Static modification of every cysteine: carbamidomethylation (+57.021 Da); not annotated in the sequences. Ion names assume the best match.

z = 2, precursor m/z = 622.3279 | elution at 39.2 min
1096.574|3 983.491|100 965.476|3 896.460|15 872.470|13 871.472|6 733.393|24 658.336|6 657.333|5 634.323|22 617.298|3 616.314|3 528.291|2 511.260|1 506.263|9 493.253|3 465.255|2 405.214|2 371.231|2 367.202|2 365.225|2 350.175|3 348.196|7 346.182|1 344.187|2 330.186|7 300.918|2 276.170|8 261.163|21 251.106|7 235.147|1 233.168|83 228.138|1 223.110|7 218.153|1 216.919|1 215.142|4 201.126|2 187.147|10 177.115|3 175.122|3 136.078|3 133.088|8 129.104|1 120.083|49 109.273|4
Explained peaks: [(175.122, "y1+ +R"), (276.170, "y2+ +T"), (405.214, "y3+ +E"), (506.263, "y4+ +T"), (634.323, "y5+ +Q"), (733.393, "y6+ +V"), (367.202, "y6++"), (896.460, "y7+ +Y"), (983.491, "y8+ +S"), (1096.574, "y9+ +I"), (261.163, "b2+ +FI"), (348.196, "b3+ +S"), (511.260, "b4+ +Y"), (616.314, "y5-H2O+"), (617.298, "y5-NH3+"), (965.476, "y8-H2O+"), (330.186, "b3-H2O+"), (493.253, "b4-H2O+"), (233.168, "a2+"), (201.126, "int IS"), (223.110, "int SY-CO"), (228.138, "int VQ"), (251.106, "int SY"), (350.175, "int SYV"), (120.083, "Imm-F"), (136.078, "Imm-Y")]
Putative IDs:
1. FISYVQTETR	almost certain
Chemical formula: C56H86N14O18
Precursor mass error: +13.5 ppm
Bond coverage: 9 of 9
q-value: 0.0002

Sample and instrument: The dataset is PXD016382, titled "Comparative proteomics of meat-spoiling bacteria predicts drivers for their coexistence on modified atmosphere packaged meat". Protease: trypsin. Peptides were fragmented with HCD and the spectra were recorded on Q Exactive HF-X.